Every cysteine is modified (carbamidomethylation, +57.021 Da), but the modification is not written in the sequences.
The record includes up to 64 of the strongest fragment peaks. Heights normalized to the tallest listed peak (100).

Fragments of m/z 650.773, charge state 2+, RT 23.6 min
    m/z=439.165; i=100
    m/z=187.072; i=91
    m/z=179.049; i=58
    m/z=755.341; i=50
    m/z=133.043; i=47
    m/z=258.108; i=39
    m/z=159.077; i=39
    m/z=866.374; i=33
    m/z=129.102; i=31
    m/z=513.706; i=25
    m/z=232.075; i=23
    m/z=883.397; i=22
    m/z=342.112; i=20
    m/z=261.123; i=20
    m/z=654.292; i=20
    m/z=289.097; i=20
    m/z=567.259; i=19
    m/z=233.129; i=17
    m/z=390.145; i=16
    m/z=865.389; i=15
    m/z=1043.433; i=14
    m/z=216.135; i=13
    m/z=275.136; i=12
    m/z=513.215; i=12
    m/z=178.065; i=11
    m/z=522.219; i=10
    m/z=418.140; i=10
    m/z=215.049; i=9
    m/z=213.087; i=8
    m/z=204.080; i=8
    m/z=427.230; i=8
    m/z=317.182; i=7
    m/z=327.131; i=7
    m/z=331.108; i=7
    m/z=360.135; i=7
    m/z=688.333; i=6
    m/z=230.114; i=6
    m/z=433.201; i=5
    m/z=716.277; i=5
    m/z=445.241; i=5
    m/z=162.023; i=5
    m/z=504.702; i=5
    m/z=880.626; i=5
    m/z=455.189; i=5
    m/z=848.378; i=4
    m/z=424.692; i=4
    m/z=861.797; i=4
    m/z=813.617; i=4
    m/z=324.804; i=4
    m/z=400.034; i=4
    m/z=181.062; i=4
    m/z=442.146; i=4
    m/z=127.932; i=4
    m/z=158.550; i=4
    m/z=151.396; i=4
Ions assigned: 179.049 (y(1)), 342.112 (y(2)), 439.165 (y(3)), 567.259 (y(4)), 654.292 (y(5)), 755.341 (y(6)), 883.397 (y(7)), 1043.433 (y(8)), 522.219 (y(8) 2+), 187.072 (b(2)), 258.108 (b(3)), 418.140 (b(4)), 865.389 (y(7)-H2O), 866.374 (y(7)-NH3), 433.201 (y(7)-H2O 2+), 513.215 (y(8)-H2O 2+), 513.706 (y(8)-NH3 2+), 159.077 (a(2)), 230.114 (a(3)), 390.145 (a(4)), 204.080 (internal-AC-CO), 216.135 (internal-SK), 232.075 (internal-AC), 233.129 (internal-PY-CO), 261.123 (internal-PY), 289.097 (internal-CQ), 317.182 (internal-TSK), 360.135 (internal-ACQ), 445.241 (internal-QTSK), 133.043 (imm(C(cam)))
Putative peptide: DAACQTSKPYC [90%]
Modifications: only the fixed ones; Explained intensity: 82%; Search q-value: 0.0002; Protein match: Serine/arginine repetitive matrix protein 1-like (LOC113503657, A0A7E5WMZ1); Location: 573-583; Species: Trichoplusia ni; Order not fixed by the main ion series: D1-A2

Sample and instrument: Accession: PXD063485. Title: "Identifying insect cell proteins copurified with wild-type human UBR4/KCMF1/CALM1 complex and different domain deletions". Sample from Trichoplusia ni. Recorded for this sample: strain: High Five cells; material: purified recombinant human UBR4/KCMF1/CALM1 complex with copurified insect proteins; extract: HisTrap affinity and size-exclusion purification. Proteins were cut into peptides with Asp-N. MS2 spectra: HCD, acquired on Orbitrap Exploris 480.